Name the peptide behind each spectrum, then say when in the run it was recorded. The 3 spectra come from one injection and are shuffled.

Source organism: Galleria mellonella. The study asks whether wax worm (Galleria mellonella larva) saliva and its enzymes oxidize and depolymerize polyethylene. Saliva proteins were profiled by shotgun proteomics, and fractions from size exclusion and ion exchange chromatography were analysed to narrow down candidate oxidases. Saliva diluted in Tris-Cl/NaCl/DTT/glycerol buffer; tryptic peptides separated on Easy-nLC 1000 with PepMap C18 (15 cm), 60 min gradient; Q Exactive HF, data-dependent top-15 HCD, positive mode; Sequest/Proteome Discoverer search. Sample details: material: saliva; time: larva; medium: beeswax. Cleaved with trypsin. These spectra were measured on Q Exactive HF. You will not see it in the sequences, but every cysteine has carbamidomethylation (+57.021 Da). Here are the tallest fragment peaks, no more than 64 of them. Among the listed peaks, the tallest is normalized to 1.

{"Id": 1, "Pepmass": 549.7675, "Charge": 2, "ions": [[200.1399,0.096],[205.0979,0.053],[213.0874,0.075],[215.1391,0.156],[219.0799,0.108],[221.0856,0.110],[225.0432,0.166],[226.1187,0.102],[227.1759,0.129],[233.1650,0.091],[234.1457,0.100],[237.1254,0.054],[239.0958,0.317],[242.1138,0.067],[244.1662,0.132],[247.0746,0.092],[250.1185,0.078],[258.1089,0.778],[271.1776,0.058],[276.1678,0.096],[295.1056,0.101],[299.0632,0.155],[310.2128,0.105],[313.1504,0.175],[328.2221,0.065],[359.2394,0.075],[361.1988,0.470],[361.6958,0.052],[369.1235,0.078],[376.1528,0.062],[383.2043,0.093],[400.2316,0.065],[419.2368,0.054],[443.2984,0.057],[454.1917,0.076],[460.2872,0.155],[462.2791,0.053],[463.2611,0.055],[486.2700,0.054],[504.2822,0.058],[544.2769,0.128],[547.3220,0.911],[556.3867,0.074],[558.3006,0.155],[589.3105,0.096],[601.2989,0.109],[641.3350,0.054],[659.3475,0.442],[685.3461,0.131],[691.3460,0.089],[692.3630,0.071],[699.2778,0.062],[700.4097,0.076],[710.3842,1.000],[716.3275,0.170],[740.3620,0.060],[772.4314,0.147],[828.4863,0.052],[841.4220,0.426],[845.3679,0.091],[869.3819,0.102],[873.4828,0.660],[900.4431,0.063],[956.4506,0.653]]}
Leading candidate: AADMYSTALR (0.99)
Peak identities: {"b3": 258.11, "y2-NH3": 271.18, "y3": 359.24, "y4": 460.29, "y5": 547.32, "y6": 710.38, "y7": 841.42, "y8": 956.45}
tR = 21.1 min

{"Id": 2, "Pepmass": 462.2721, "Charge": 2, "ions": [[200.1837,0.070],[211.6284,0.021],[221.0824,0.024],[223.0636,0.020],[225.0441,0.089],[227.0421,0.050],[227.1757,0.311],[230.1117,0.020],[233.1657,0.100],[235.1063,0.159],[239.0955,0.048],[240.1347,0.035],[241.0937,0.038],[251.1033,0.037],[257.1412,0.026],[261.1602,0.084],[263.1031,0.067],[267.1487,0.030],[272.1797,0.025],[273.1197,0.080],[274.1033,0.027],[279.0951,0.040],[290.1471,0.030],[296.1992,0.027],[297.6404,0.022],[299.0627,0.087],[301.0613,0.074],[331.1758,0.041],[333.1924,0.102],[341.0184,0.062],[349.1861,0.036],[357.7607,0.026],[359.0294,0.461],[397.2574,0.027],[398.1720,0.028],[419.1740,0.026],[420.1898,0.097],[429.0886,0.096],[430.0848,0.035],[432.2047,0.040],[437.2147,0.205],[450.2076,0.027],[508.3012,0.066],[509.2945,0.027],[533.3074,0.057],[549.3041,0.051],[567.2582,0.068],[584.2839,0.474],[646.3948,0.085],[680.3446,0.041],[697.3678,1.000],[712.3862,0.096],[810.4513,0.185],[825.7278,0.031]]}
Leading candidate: LLLFFDR (0.99)
Peak identities: {"b2": 227.18, "internal LF-CO": 233.17, "internal FD-CO": 235.11, "internal LF": 261.16, "internal FD": 263.10, "y2-NH3": 273.12, "y2": 290.15, "y5^2": 349.19, "y3-NH3": 420.19, "y3": 437.21, "y4-NH3": 567.26, "y4": 584.28, "y5-NH3": 680.34, "y5": 697.37, "y6": 810.45}
tR = 53.4 min

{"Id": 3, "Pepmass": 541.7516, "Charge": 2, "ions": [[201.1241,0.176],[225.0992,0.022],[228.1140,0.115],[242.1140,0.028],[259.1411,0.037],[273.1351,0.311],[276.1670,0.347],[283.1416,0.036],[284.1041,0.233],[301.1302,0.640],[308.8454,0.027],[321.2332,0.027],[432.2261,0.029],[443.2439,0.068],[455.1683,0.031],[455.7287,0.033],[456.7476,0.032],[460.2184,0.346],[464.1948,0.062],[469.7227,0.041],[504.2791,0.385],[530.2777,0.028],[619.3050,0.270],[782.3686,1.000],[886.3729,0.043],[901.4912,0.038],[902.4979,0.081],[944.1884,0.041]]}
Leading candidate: YHYDVETR (0.99)
Peak identities: {"y2-NH3": 259.14, "a2": 273.14, "y2": 276.17, "b2": 301.13, "y7^2": 460.22, "b3": 464.19, "y4": 504.28, "y5": 619.31, "y6": 782.37}
tR = 8.8 min